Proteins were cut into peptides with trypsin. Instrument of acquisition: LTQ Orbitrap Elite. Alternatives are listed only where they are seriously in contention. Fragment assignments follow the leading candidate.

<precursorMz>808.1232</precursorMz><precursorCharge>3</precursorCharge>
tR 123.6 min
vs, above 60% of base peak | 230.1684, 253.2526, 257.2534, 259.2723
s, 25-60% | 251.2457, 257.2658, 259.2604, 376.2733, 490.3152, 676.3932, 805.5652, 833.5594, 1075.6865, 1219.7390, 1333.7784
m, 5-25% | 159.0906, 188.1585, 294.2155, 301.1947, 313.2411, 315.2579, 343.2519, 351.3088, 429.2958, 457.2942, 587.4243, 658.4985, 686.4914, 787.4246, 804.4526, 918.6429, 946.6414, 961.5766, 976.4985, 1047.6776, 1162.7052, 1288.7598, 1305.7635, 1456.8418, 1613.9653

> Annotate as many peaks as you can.
y1 376.27 | y2 490.32 | y3 676.39 | y4 804.45 | y6 976.50 | b1 587.42 | b1^2+ 294.22 | b2 686.49 | b3 833.56 | b4 946.64 | b5 1075.69 | b6 1162.71 | b7 1219.74 | b8 1333.78 | y4-NH3 787.42 | a2 658.50 | a3 805.57 | a4 918.64 | immonium W 159.09 | cleaved tag 230.17

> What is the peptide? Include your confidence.
[TMT6plex]-K[TMT6plex]VFIESGNLGDQWNK[TMT6plex] - 99%

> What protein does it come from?
Uncharacterized protein (MGAL_10B013252, A0A8B6GPB5), residues 76 to 90.

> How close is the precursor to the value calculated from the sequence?
Calculation gives m/z 808.1281, hence an error of -6.1 ppm.

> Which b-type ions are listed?
b1, b2, b3, b4, b5, b6, b7 and b8.